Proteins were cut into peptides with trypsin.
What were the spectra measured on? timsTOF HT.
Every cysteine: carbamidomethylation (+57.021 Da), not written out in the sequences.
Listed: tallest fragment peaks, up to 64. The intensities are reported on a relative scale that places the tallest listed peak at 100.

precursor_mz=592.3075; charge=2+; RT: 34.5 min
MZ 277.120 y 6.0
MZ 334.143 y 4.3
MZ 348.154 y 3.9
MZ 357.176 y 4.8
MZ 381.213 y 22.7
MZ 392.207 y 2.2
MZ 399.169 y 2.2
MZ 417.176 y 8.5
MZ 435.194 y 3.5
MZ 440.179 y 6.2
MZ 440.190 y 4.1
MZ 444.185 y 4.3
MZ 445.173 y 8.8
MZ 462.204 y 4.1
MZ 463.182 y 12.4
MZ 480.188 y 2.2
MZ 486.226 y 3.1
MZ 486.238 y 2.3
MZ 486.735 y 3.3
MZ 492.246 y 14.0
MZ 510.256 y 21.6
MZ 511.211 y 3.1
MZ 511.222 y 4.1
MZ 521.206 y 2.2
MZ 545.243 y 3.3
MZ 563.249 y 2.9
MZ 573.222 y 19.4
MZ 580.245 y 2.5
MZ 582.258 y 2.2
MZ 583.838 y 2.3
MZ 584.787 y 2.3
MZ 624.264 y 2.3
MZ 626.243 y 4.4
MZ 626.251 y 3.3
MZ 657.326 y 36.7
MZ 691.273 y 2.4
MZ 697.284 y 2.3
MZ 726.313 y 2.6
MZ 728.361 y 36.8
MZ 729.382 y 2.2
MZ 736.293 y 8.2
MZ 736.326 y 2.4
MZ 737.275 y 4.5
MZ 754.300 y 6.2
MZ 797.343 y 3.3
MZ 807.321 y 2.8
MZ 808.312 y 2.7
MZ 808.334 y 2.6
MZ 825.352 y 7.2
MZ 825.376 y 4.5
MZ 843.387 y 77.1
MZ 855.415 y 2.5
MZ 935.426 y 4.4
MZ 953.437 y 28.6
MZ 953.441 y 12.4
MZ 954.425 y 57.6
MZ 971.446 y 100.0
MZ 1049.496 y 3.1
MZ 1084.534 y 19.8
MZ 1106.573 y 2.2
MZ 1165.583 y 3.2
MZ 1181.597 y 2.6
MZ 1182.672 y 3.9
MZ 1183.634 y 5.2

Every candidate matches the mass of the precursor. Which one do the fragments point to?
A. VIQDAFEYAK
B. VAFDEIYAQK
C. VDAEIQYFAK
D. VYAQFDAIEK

Pick A, VIQDAFEYAK. For the b and y ions, the match counts are 8 for A, 1 for B, 1 for C and 1 for D.

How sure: 99%
Annotated peaks:
ion	m/z
y8	971.446
y7	843.387
y8-NH3	954.425
y6	728.361
y5	657.326
y8-H2O	953.437
y3	381.213
y4	510.256
y9	1084.534
y4-H2O	492.246
int DAFE	463.182
int FEY	440.179
int FE	277.120
int IQD	357.176
y7-H2O	825.376
int AFEY	511.222
int AFE	348.154
y8²⁺	486.226